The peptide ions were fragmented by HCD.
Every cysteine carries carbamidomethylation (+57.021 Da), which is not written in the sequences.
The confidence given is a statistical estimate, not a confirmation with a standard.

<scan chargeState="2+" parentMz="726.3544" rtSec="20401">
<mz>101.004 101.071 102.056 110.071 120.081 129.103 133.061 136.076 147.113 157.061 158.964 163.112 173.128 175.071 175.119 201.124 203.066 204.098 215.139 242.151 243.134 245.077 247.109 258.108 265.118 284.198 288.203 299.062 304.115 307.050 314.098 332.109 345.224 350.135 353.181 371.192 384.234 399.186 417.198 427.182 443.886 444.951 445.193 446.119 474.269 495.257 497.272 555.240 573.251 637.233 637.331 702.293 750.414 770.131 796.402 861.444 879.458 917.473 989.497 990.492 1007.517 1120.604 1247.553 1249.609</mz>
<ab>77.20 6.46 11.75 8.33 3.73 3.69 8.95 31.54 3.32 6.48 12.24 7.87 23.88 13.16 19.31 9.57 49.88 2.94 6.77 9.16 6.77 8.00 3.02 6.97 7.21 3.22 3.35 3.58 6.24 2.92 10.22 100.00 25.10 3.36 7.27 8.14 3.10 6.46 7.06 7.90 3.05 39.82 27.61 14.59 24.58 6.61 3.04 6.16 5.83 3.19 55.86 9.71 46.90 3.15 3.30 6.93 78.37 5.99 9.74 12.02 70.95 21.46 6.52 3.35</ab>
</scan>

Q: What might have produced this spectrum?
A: SDELQELYEGLR
Confidence: confident, 99%
Other candidates: none in contention

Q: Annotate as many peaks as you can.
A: {"101.071": "immonium Q", "102.056": "immonium E", "136.076": "immonium Y", "175.071": "a2", "175.119": "y1", "203.066": "b2", "215.139": "int. EL-CO", "242.151": "int. LQ", "243.134": "int. EL", "245.077": "int. DE", "258.108": "int. QE", "288.203": "y2", "304.115": "a3", "314.098": "b3-H2O", "332.109": "b3", "345.224": "y3", "350.135": "int. YEG", "353.181": "int. ELQ-H2O", "371.192": "int. ELQ", "417.198": "a4", "427.182": "b4-H2O", "445.193": "b4", "474.269": "y4", "495.257": "y8-H2O++", "555.240": "b5-H2O", "573.251": "b5", "637.331": "y5", "702.293": "b6", "750.414": "y6", "861.444": "y7-H2O", "879.458": "y7", "989.497": "y8-H2O", "990.492": "y8-NH3", "1007.517": "y8", "1120.604": "y9"}

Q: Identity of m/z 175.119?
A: m/z 175.119 represents y1, namely the last residue (R), charge 1+.

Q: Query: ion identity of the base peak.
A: Peak m/z 332.109 -> b3: the first 3 residues (SDE), charge 1+.

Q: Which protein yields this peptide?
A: Pyridoxal kinase (PDXK, O00764), residues 59 to 70.